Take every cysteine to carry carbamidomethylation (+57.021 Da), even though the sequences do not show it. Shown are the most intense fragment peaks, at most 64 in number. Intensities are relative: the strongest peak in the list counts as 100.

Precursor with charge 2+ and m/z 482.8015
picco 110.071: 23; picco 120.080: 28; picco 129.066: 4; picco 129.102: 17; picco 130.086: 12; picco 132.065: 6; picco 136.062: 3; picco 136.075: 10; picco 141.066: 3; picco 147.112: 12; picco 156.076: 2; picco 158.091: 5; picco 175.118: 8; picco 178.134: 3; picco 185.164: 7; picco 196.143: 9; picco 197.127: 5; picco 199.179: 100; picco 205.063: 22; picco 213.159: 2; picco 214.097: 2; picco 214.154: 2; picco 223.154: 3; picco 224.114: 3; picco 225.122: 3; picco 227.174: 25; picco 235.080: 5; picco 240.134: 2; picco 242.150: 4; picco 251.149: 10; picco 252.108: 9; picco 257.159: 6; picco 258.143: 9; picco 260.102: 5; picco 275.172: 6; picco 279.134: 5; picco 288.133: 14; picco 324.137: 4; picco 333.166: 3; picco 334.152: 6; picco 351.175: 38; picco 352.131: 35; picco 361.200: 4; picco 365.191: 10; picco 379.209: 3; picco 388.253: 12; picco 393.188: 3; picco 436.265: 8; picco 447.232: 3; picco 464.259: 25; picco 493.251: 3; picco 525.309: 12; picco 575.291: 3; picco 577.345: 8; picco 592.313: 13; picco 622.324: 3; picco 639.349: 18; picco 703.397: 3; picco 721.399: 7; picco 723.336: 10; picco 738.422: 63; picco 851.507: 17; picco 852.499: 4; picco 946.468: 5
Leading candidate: IIVNHLQK - 99%
Matched intensity: 66% | Cleavages seen: 7 of 7 | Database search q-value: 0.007 | Protein match: CCT-theta (DASC09_011280, A0AAV5QGB9) | Location: 54-61 | Order taken from the database: none
Labelled peaks:
picco 110.071: 23 Imm-H; picco 120.080: 28 ?; picco 129.066: 4 ?; picco 129.102: 17 y1-H2O; picco 130.086: 12 y1-NH3; picco 132.065: 6 ?; picco 136.062: 3 ?; picco 136.075: 10 ?; picco 141.066: 3 ?; picco 147.112: 12 y1; picco 156.076: 2 ?; picco 158.091: 5 ?; picco 175.118: 8 ?; picco 178.134: 3 ?; picco 185.164: 7 IV-CO internal; picco 196.143: 9 ?; picco 197.127: 5 ?; picco 199.179: 100 a2; picco 205.063: 22 ?; picco 213.159: 2 IV internal; picco 214.097: 2 ?; picco 214.154: 2 LQ-CO internal; picco 223.154: 3 HL-CO internal; picco 224.114: 3 NH-CO internal; picco 225.122: 3 ?; picco 227.174: 25 b2; picco 235.080: 5 ?; picco 240.134: 2 ?; picco 242.150: 4 LQ internal; picco 251.149: 10 HL internal; picco 252.108: 9 NH internal; picco 257.159: 6 y2-H2O; picco 258.143: 9 y2-NH3; picco 260.102: 5 ?; picco 275.172: 6 y2; picco 279.134: 5 ?; picco 288.133: 14 ?; picco 324.137: 4 ?; picco 333.166: 3 ?; picco 334.152: 6 ?; picco 351.175: 38 VNH internal; picco 352.131: 35 ?; picco 361.200: 4 y6-NH3^2+; picco 365.191: 10 NHL internal; picco 379.209: 3 HLQ internal; picco 388.253: 12 y3; picco 393.188: 3 ?; picco 436.265: 8 ?; picco 447.232: 3 ?; picco 464.259: 25 IVNH internal; picco 493.251: 3 NHLQ internal; picco 525.309: 12 y4; picco 575.291: 3 ?; picco 577.345: 8 b5; picco 592.313: 13 ?; picco 622.324: 3 y5-NH3; picco 639.349: 18 y5; picco 703.397: 3 ?; picco 721.399: 7 y6-NH3; picco 723.336: 10 ?; picco 738.422: 63 y6; picco 851.507: 17 y7; picco 852.499: 4 ?; picco 946.468: 5 ?

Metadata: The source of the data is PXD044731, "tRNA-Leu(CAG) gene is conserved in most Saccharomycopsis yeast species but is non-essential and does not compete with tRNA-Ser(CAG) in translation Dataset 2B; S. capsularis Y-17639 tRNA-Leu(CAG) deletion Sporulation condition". Source species: Saccharomycopsis capsularis. The sample: strain: NRRL Y-17639; genotype: tRNA-Leu(CAG) deletion; material: cells; treatment: sporulation condition; medium: YM agar; time: 24 days at 25 °C. enzyme=trypsin. Spectra were acquired on Q Exactive. The peak lists were processed by MaxQuant, which moves fragments of known charge to their 1+ m/z.